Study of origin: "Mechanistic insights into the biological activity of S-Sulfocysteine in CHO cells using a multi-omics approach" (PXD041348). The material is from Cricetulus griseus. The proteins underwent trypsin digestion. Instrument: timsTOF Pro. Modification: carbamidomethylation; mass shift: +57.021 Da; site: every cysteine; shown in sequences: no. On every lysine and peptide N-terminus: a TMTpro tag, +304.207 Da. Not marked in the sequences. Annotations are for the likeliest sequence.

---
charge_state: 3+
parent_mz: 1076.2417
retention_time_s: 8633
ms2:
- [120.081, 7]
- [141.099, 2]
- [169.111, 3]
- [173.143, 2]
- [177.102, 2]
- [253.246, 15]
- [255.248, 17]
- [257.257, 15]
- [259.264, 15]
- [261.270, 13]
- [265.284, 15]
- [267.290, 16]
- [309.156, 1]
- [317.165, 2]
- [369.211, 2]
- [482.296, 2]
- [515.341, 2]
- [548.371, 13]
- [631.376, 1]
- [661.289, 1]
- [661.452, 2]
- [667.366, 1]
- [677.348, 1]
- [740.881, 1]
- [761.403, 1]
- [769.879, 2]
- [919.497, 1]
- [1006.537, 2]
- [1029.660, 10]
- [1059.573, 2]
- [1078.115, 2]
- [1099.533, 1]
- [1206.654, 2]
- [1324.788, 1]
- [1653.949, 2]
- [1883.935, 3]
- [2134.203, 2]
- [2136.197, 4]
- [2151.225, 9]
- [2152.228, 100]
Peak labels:
- 548.37: y2
- 661.45: y3
- 1029.66: y7
- 515.34: y7 2+
- 919.50: b5
- 1006.54: b6
- 1324.79: y10-H2O
- 1059.57: b7-H2O
- 120.08: immonium F
Candidates, best first:
1. LMQQNSAGAFEGFQAQGQPASLLPK [weak]
Precursor neutral mass: 3225.703 Da